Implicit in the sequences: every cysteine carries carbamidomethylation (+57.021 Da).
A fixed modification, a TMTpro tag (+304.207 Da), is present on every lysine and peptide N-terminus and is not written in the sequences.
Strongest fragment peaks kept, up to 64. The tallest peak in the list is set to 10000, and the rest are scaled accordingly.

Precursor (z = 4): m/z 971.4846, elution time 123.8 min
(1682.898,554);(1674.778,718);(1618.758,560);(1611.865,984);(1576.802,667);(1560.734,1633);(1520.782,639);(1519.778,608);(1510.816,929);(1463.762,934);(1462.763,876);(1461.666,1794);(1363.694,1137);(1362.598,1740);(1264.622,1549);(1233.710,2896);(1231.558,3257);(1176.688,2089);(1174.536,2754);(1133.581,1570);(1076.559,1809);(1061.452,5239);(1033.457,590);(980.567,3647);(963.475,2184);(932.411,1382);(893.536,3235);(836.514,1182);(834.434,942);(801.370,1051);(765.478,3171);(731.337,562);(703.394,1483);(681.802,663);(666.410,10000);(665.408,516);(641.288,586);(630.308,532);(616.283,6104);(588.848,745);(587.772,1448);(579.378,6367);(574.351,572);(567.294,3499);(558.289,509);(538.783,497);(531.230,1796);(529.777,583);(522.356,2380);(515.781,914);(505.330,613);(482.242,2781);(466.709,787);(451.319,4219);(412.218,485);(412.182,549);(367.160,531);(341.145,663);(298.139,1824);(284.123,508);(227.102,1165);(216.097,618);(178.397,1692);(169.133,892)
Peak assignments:
451.32	y_1 +K
522.36	y_2 +A
579.38	y_3 +G
666.41	y_4 +S
765.48	y_5 +V
836.51	y_6 +A
893.54	y_7 +G
980.57	y_8 +S
1176.69	y_10 +PV
588.85	y_10++
1233.71	y_11 +G
1510.82	y_14 +GGY
1611.87	y_15 +T
1682.90	y_16 +A
1133.58	y_23++
505.33	b_2 +SL
801.37	b_4 +S[Phospho]E
932.41	b_5 +M
1061.45	b_6 +E
1174.54	b_7 +I
1231.56	b_8 +G
1362.60	b_9 +M
1461.67	b_10 +V
1560.73	b_11 +V
1674.78	b_13 +GG
574.35	b_3-H3PO4
703.39	b_4-H3PO4
834.43	b_5-H3PO4
963.48	b_6-H3PO4
1076.56	b_7-H3PO4
1264.62	b_9-H3PO4
1363.69	b_10-H3PO4
1462.76	b_11-H3PO4
1519.78	b_12-H3PO4
1576.80	b_13-H3PO4
1033.46	a_6
216.10	internal TGG
227.10	internal PE
284.12	internal GPE
298.14	internal PEA
341.15	internal GGPE
412.22	internal PVSGA
1463.76	b_11-H3PO4 isotope
1520.78	b_12-H3PO4 isotope
Peptide: SLS[Phospho]EMEIGMVVGGPEASAAATGGYGPVSGAVSGAK
Est. probability: 90%
Lower-ranked matches: S[Phospho]LSEMEIGMVVGGPEASAAATGGYGPVSGAVSGAK [5%]
PTMs: phosphorylation on S3; Calculated monoisotopic mass: 3881.9078 Da; Precursor error: +0.4 ppm; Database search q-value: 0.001; Protein's organism: Homo sapiens; Stretches of unproven order: S1-L2, S3-E4, P14-A19, G22-Y24, P26-V27

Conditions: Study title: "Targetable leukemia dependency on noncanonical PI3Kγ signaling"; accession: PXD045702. The sample material stems from Homo sapiens. Recorded for this sample: extract: phosphopeptide enrichment (Fe-NTA). The protease here was trypsin. Mass spectrometer Orbitrap Fusion Lumos, fragmentation HCD.